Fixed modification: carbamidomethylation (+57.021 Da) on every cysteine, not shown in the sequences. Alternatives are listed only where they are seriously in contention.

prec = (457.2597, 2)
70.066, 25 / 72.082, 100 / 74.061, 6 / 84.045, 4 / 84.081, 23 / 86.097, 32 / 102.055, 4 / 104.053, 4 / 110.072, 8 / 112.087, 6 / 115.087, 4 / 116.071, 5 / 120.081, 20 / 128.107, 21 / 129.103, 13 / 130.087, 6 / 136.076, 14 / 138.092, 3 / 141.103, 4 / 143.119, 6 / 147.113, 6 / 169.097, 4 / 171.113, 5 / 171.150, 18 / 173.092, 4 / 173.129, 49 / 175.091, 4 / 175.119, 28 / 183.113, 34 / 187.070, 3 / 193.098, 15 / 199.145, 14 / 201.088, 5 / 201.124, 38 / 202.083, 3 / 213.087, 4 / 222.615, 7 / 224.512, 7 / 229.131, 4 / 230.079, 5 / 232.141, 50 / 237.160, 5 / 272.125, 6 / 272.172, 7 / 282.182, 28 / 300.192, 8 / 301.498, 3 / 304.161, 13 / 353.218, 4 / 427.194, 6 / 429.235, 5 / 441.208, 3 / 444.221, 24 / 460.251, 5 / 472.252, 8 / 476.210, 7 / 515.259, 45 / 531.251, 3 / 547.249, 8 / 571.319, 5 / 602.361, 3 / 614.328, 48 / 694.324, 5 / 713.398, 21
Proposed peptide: VTVVAPDGR [0.99]
Formula: C39H68N12O13; Calculated monoisotopic mass: 912.5029 Da; Precursor error: +2.2 ppm; Explained intensity: 65%; Cleavages seen: 6 of 8; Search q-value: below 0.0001; Organism: Streptomyces peucetius; Order taken from the database: V1-T2, P6-D7
Peak labels: 72.082 = imm. V, 232.141 = y2, 173.129 = a2, 614.328 = y6, 515.259 = y5, 201.124 = b2, 183.113 = b2-H2O, 175.119 = y1, 282.182 = b3-H2O, 70.066 = imm. P, 444.221 = y4, 713.398 = y7, 171.150 = VV-CO internal, 199.145 = VV internal, 300.192 = b3, 222.615 = y4^2, 427.194 = y4-NH3, 112.087 = imm. R-NH3, 143.119 = VA-CO internal, 74.061 = imm. T, 171.113 = VA internal, 169.097 = AP internal, 213.087 = PD internal, 141.103 = AP-CO internal

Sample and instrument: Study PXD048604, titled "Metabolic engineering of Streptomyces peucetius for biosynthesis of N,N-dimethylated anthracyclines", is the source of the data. The sample derives from Streptomyces peucetius subsp. caesius. For digestion, trypsin was used. Fragmentation by HCD; spectra measured on Q Exactive HF.